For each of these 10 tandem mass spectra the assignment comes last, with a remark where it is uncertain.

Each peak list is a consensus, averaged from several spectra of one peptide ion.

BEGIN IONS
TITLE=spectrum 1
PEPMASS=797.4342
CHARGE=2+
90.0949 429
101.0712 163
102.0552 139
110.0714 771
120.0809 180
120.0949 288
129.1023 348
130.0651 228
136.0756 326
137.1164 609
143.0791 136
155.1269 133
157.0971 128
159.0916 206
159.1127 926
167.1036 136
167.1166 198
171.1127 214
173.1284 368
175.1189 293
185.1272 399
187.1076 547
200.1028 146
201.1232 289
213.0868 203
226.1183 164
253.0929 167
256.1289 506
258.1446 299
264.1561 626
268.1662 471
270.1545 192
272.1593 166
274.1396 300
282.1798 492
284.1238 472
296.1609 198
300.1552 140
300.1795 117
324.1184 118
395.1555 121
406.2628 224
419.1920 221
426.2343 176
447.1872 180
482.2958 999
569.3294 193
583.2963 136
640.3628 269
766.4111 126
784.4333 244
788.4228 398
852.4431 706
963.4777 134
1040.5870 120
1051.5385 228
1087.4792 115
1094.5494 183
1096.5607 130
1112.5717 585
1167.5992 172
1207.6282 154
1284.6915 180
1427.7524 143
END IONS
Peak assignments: y1 185.1272 | y2 282.1798 | y4 482.2958 | y10 1096.5607 | y11 1167.5992 | y13 1427.7524 | b7 784.4333 | b10 1112.5717 | y1-H2O 167.1166 | precursor-H2O++ 788.4228 | imm F 120.0809
First choice: R[Label:13C(6)15N(4)]FIAATNVNDTVPR[Label:13C(6)15N(4)]
Match confidence: firm, 99%
From protein: Threonine synthase (thrC, P00934)

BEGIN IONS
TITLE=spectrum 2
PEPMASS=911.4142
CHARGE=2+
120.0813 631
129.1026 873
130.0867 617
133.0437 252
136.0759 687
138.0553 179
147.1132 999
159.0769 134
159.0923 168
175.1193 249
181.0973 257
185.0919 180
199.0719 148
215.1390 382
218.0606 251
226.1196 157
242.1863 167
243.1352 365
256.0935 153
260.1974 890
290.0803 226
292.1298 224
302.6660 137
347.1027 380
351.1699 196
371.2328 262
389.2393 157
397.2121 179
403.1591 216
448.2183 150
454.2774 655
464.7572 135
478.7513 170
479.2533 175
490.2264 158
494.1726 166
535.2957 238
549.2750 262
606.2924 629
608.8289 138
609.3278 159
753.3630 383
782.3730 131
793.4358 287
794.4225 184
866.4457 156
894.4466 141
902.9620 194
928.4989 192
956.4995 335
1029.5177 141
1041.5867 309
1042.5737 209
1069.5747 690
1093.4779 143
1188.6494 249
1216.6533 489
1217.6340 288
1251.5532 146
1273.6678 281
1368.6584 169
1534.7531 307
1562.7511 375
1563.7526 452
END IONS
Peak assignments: y1 147.1132 | y3 351.1699 | y8 928.4989 | y8++ 464.7572 | y9 1029.5177 | y14 1534.7531 | b2 159.0769 | y1-H2O 129.1026 | y1-NH3 130.0867 | int(TYLT) 479.2533 | imm F 120.0813 | imm Y 136.0759
First choice: ASEGFGEDTYLTSIM[Oxidation]GK
Match confidence: good, 90%

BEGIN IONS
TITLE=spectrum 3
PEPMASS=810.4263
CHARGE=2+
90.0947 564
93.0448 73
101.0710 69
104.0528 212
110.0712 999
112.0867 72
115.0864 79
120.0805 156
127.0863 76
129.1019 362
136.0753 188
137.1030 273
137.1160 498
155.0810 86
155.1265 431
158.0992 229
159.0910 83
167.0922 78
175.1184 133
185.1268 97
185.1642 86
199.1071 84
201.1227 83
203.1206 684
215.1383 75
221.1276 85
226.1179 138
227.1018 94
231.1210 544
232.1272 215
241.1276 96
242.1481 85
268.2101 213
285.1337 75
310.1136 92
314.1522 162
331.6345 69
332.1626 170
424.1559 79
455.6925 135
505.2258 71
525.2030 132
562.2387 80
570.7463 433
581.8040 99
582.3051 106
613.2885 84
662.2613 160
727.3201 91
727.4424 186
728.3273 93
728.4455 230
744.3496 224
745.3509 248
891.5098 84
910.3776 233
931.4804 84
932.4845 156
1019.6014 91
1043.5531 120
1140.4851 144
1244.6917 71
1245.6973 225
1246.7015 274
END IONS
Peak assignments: y1 155.1265 | y2 268.2101 | b3 332.1626 | b10 1140.4851 | b10++ 570.7463 | y1-H2O 137.1160 | b3-H2O 314.1522 | b10-NH3++ 562.2387 | a2 203.1206 | int(HGD) 310.1136 | int(NHGD) 424.1559 | imm M 104.0528 | imm H 110.0712 | imm F 120.0805
First choice: MVTFHTNHGDIVIK[Label:13C(6)15N(2)]
Match confidence: good, 90%
From protein: Peptidyl-prolyl cis-trans isomerase B (ppiB, P23869)

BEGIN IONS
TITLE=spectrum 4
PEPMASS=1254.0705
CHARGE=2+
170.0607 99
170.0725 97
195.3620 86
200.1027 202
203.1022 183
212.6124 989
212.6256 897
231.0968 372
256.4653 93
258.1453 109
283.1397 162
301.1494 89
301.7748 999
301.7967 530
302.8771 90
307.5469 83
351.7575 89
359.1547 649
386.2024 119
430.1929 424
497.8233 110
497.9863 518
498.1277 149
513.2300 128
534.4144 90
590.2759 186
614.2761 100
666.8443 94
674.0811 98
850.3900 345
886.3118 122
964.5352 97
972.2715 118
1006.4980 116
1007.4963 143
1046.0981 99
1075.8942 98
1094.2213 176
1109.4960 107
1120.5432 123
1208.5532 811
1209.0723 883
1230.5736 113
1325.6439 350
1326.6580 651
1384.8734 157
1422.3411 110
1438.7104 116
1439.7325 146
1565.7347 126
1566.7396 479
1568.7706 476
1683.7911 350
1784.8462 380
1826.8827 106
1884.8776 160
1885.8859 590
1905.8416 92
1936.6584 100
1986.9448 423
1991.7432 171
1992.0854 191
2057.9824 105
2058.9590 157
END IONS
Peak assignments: y5 590.2759 | y7 850.3900 | y8 1006.4980 | y11 1325.6439 | b2 231.0968 | b3 359.1547 | b4 430.1929 | y2-H2O 258.1453 | y3-H2O 386.2024 | b5-H3PO4 513.2300 | b6-H3PO4 614.2761 | a2 203.1022 | y8 M+1 1007.4963
First choice: TEQAT[Phospho]TIDELAFTRPYGEQEK
Match confidence: tentative, 50%
Other candidates: TEQATT[Phospho]IDELAFTRPYGEQEK - tentative, 50%
Positional isomers that this scan does not fully resolve.

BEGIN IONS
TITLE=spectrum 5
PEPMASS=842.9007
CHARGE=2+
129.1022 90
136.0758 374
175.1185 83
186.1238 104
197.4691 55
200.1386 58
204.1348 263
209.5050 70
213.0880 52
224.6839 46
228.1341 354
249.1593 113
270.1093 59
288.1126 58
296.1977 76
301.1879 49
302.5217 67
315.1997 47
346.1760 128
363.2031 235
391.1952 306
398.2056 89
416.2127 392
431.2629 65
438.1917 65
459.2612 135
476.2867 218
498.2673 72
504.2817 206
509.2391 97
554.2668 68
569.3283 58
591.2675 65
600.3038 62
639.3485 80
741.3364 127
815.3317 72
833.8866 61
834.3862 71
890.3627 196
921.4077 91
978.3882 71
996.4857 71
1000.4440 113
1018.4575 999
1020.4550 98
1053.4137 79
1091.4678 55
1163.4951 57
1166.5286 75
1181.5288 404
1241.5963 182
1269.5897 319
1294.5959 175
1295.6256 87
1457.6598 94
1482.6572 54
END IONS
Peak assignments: y2 204.1348 | y4 438.1917 | y8 834.3862 | y9 921.4077 | y10 1018.4575 | y11 1181.5288 | y11++ 591.2675 | y12 1294.5959 | y13 1457.6598 | b3 228.1341 | b4 391.1952 | b5 504.2817 | b14++ 741.3364 | y1-H2O 129.1022 | y2-H2O 186.1238 | y10-H2O 1000.4440 | y11-H2O 1163.4951 | a3 200.1386 | a4 363.2031 | a5 476.2867 | precursor-H2O++ 833.8866 | imm Y 136.0758
First choice: GGIYLYPSTASHPDGK and a sodium ion in place of a proton (+21.982 Da), position not fixed by the fragments
Match confidence: firm, 99%
From protein: Fructose-1,6-bisphosphatase class 1 (fbp, P0A993)

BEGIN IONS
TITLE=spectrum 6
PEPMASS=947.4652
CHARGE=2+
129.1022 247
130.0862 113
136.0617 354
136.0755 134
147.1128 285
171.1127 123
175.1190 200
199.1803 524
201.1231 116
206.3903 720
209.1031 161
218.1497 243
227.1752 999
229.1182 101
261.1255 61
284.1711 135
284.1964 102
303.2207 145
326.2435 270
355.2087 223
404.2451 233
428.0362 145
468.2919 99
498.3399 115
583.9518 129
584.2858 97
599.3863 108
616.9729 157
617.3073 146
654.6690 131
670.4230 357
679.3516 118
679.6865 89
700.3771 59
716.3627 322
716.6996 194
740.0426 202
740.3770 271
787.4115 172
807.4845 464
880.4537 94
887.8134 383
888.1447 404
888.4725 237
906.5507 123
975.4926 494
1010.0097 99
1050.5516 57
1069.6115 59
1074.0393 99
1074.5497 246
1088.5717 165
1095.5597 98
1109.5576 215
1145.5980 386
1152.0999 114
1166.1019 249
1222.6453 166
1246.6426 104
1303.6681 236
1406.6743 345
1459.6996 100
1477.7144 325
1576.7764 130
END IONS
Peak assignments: y1 147.1128 | y2 284.1711 | y3 355.2087 | y4 468.2919 | y6 700.3771 | y7 787.4115 | y9 975.4926 | b2 227.1752 | b3 326.2435 | y1-H2O 129.1022 | y1-NH3 130.0862 | a2 199.1803 | int(LVA) 284.1964
First choice: ILVAC[Carbamidomethyl]GTGM[Oxidation]STSTMIAHK
Match confidence: firm, 99%
From protein: Putative phosphotransferase enzyme IIB component SgcB (sgcB, P58035)

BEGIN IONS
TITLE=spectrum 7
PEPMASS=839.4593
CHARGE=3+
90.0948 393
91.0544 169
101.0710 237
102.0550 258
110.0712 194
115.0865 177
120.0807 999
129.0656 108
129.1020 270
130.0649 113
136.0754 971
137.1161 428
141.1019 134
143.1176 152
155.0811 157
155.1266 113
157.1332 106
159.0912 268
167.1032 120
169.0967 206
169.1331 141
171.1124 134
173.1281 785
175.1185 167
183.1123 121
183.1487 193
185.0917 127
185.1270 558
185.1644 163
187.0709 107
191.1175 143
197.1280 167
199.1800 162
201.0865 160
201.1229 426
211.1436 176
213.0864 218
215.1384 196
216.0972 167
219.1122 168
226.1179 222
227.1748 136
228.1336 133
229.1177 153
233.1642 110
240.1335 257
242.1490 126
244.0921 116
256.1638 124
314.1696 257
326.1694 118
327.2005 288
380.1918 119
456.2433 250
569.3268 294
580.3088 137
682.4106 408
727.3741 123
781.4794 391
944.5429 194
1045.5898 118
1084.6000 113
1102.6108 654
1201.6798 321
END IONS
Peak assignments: y1 185.1270 | y2 256.1638 | y3 327.2005 | y5 569.3268 | y6 682.4106 | y7 781.4794 | y8 944.5429 | y9 1045.5898 | y10 1102.6108 | y11 1201.6798 | b2 201.1229 | b5 456.2433 | y10-H2O 1084.6000 | b2-H2O 183.1123 | b7-H2O 580.3088 | b8-H2O 727.3741 | a2 173.1281 | int(PA-CO) 141.1019 | int(GP) 155.0811 | int(PA) 169.0967 | int(AF-CO) 191.1175 | int(IT-H2O) 197.1280 | int(LL-CO) 199.1800 | int(EA) 201.0865 | int(IT) 215.1384 | int(TN) 216.0972 | int(AF) 219.1122 | int(GPA) 226.1179 | int(LL) 227.1748 | int(NI) 228.1336 | int(PAA) 240.1335 | int(LEA) 314.1696 | imm E 102.0550 | imm F 120.0807 | imm Y 136.0754
First choice: SITGPAAFIETNIVGTYVLLEAAR[Label:13C(6)15N(4)]
Match confidence: firm, 99%
From protein: dTDP-glucose 4,6-dehydratase 1 (rfbB, P37759)

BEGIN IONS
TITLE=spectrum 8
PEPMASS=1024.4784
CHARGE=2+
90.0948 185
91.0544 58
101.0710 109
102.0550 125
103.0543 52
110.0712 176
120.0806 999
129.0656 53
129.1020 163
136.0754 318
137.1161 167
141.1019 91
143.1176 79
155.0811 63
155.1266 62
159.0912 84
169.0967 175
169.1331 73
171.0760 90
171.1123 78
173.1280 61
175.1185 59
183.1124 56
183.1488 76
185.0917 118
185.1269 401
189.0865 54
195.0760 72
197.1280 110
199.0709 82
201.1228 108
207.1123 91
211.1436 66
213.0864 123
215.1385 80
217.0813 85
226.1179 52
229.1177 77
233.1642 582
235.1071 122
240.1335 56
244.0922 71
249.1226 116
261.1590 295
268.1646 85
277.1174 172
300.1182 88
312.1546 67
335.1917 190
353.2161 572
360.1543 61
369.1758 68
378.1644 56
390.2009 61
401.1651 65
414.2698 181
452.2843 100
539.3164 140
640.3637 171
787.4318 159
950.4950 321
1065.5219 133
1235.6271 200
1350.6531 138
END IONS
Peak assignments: b2 261.1590 | b3 390.2009 | a2 233.1642 | int(VPA) 268.1646 | int(FET-H2O) 360.1543 | int(FET) 378.1644 | int(N[Deamidated]GLD) 401.1651 | imm E 102.0550 | imm F 120.0806 | imm Y 136.0754
First choice: LFETSEN[Deamidated]GLDYFTSVPAR[Deamidated]
Match confidence: tentative, 60%
Other candidates: something else - tentative, 40%

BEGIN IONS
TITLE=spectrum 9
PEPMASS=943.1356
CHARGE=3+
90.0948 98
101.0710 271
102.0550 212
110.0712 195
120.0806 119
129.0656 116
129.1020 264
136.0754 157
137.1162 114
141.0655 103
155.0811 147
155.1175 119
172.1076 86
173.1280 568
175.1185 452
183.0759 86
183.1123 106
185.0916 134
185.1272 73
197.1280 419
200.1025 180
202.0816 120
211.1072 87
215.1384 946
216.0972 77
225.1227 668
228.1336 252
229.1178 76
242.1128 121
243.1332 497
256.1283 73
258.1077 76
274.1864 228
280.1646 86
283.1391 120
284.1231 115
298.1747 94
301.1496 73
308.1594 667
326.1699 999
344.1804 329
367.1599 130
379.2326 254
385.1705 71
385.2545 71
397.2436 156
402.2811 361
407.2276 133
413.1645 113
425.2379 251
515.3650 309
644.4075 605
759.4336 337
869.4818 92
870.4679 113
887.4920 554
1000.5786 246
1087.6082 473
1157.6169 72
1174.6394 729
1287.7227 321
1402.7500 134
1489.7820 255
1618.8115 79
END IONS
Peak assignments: y1 185.1272 | b2 243.1332 | b3 344.1804 | b2-H2O 225.1227 | b3-H2O 326.1699 | b4-H2O 425.2379 | a1 102.0550 | a2 215.1384 | int(QAT-H2O) 283.1391 | int(QAT) 301.1496 | imm Q 101.0710
First choice: ELTVQATTGTNSESDLSSIQDEIK[Label:13C(6)15N(2)]SR[Label:13C(6)15N(4)]
Match confidence: tentative, 60%
Other candidates: something else - tentative, 40%

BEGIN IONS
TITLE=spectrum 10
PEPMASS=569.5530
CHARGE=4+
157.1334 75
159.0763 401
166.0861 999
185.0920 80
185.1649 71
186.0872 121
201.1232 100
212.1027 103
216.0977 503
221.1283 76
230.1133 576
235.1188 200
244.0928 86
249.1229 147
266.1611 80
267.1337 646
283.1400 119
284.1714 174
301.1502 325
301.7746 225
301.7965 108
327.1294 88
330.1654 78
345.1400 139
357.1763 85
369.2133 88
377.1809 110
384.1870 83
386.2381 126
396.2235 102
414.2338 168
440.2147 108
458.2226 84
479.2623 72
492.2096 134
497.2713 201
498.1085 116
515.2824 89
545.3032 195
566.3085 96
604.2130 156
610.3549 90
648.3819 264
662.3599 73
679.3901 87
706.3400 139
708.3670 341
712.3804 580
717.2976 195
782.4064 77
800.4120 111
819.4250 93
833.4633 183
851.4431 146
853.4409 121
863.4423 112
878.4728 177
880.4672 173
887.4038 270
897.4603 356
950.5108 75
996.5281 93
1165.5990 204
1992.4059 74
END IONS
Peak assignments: y2 284.1714 | y6 712.3804 | y8 897.4603 | y9 996.5281 | b2 216.0977 | b6 662.3599 | b15++ 782.4064 | y2-H2O 266.1611 | y6-CH4SO 648.3819 | y8-CH4SO 833.4633 | b8-H2O 863.4423
First choice: TNVPHIF[Deamidated]AIGDIVGQPM[Oxidation]LAHK
Match confidence: good, 90%
From protein: Dihydrolipoyl dehydrogenase (lpdA, P0A9P0)

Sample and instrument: Species of origin: Escherichia coli. Acquired with HCD fragmentation.